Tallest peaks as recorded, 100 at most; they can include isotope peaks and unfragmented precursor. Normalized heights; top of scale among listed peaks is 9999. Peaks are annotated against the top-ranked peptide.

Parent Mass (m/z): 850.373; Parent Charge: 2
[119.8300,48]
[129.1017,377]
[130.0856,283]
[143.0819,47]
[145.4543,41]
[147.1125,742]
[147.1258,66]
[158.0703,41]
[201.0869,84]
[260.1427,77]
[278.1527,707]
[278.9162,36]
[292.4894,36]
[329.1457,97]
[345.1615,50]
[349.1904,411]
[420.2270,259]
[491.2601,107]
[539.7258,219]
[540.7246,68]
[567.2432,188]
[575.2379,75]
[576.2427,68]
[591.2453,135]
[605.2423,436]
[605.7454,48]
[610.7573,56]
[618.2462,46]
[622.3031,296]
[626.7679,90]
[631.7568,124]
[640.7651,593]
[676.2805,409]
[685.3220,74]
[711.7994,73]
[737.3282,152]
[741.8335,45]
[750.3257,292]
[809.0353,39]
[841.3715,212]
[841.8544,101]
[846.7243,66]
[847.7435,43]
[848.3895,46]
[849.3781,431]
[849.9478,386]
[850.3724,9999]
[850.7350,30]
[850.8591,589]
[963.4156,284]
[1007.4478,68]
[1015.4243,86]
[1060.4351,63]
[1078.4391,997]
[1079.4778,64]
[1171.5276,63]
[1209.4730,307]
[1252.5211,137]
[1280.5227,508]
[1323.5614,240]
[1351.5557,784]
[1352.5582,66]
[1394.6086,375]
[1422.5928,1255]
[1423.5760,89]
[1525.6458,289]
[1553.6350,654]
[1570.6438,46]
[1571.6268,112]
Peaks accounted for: y1-H2O = 129.10; y1-NH3 = 130.09; internal AA = 143.08; y1 = 147.11; b2 = 201.09; y2-H2O = 260.14; y2 = 278.15; b3 = 329.15; internal MAAA = 345.16; y3 = 349.19; y4 = 420.23; y5 = 491.26; b9 2+ = 539.73; b10 2+ = 605.24; b10 2+ 13C = 605.75; y6 = 622.30; b11-H2O 2+ = 631.76; b11 2+ = 640.77; b12 2+ = 676.28; b6 = 685.32; b13 2+ = 711.80; y7 = 737.33; y13 2+ = 750.33; prec-H2O 2+ = 841.37; prec-NH3 2+ = 841.85; b7 = 848.39; prec 2+ = 850.37; b8 = 963.42; y9 = 1015.42; b9-H2O = 1060.44; b9 = 1078.44; y10 = 1171.53; b10 = 1209.47; a11 = 1252.52; b11 = 1280.52; a12 = 1323.56; b12 = 1351.56; b12 13C = 1352.56; b13 = 1422.59; a14 = 1525.65; b14 = 1553.64
Candidate: AEQAERYDDMAAAMK
How sure: confident, 99%
Modifications: none; Calculated mass: 1698.7342 Da; Matched intensity: 87%; Bonds covered: 12 of 14; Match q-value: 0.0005; Measured neutral mass: 1698.731 Da; Order not fixed by the main ion series: A1-E2, A4-E5

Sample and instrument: Organisms in this study: Homo sapiens and Mus musculus. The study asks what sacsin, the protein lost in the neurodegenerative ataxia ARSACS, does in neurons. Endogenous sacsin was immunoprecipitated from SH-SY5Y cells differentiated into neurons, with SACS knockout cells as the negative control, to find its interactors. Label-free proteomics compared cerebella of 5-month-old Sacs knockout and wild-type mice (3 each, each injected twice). Recorded for this sample: strain: C57BL/6; material: cerebellum; genotype: wild type; extract: whole tissue lysate (8 M urea); method: Orbitrap Exploris 480. Proteolysis was carried out with trypsin. Ion dissociation was performed by HCD.